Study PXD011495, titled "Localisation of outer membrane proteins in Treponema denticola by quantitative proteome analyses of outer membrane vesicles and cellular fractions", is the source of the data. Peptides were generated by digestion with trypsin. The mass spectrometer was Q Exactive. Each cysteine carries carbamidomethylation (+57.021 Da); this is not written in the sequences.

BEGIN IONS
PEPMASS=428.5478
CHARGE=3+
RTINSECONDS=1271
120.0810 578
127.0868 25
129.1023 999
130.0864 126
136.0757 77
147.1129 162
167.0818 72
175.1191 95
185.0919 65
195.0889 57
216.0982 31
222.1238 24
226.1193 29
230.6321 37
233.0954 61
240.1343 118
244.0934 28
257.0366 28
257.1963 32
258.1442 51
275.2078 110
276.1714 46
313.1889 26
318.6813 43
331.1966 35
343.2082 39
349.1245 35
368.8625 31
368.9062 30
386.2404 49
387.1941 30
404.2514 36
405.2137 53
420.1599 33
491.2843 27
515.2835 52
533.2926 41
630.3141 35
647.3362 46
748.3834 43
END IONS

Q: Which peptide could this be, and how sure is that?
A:
#1 FKEMTNEEKK [firm]

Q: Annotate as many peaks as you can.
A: 129.1023 (y1-H2O), 120.0810 (Imm-F), 147.1129 (y1), 130.0864 (y1-NH3), 275.2078 (y2), 233.0954 (internal-MT), 405.2137 (b3), 515.2835 (y4-H2O), 258.1442 (y4-H2O++), 386.2404 (y3-H2O), 276.1714 (b2), 647.3362 (y5), 748.3834 (y6), 533.2926 (y4), 404.2514 (y3), 630.3141 (y5-NH3), 257.1963 (y2-H2O), 216.0982 (internal-TN), 244.0934 (internal-NE)

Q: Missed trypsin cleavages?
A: 2 in total, after K2 and K9.

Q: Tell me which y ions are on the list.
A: y1, y2, y3, y4, y5 and y6.

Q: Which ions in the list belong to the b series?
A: b2 and b3.